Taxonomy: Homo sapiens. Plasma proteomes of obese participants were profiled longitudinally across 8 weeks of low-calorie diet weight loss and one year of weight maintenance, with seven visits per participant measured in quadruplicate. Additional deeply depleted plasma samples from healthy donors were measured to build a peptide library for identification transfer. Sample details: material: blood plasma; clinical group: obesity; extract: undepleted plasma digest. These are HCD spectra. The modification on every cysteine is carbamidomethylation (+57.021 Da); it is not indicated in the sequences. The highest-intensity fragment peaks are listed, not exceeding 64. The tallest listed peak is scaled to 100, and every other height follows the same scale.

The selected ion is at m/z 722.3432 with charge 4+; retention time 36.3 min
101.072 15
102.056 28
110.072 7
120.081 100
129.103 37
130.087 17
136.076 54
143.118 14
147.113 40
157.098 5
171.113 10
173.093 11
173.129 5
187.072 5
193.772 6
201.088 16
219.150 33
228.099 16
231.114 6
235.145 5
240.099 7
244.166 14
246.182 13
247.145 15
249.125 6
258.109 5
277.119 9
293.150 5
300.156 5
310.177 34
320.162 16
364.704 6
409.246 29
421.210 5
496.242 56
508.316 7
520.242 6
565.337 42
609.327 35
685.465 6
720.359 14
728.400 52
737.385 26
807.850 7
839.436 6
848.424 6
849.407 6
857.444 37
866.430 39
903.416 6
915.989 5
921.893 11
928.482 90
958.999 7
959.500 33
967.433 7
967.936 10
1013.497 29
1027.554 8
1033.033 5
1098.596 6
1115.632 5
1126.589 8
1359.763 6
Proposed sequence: (+43.01)-DTWYATGILSFDKSCAVAEYGVYVK
Match probability: 90%
Lower-ranked matches: none close
Theoretical neutral mass: 2885.3582 Da
Precursor mass error: -5.0 ppm
Explained intensity: 55%
Measured neutral mass: 2885.344 Da
Marked peaks: 120.081 imm F; 928.482 y8; 136.076 imm Y; 728.400 y6; 565.337 y5; 147.113 y1; 857.444 y7; 129.103 y1-H2O; 409.246 y3; 102.056 imm E; 130.087 y1-NH3; 201.088 internal-AE; 320.162 internal-YGV; 143.118 internal-GI-CO; 246.182 y2; 173.093 internal-AT; 171.113 internal-GI; 1027.554 y9; 508.316 y4; 1098.596 y10; 839.436 y7-H2O; 364.704 y6++; 300.156 internal-VAE; 157.098 internal-GV